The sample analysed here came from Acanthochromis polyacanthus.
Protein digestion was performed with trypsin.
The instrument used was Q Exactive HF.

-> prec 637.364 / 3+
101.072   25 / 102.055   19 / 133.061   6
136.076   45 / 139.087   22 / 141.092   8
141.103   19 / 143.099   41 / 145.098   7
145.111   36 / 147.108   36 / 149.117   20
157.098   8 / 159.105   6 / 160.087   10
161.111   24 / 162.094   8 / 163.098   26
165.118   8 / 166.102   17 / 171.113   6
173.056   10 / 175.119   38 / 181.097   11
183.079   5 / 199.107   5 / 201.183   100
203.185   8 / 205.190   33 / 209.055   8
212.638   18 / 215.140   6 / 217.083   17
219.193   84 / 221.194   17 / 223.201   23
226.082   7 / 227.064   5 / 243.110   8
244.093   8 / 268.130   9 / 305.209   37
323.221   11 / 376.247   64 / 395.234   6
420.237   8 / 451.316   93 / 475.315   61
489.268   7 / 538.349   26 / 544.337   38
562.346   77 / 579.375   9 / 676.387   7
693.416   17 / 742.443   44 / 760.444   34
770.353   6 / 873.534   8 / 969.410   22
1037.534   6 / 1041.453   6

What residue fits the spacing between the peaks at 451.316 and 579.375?
The gap comes to 128.059. The residue that fits is glutamine (Q), residue mass 128.059.

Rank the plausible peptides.
[+304.2054]-AVSPTLTDQNQK[+304.2054]
Probability: 0.99

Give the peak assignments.
imm(Q): 101.07
intact tag: 305.21
b1: 376.25
y1: 451.32
b2: 475.32
b3-18: 544.34
b3: 562.35
y2: 579.38
y3-17: 676.39
y3: 693.42
b5: 760.44
b6: 873.53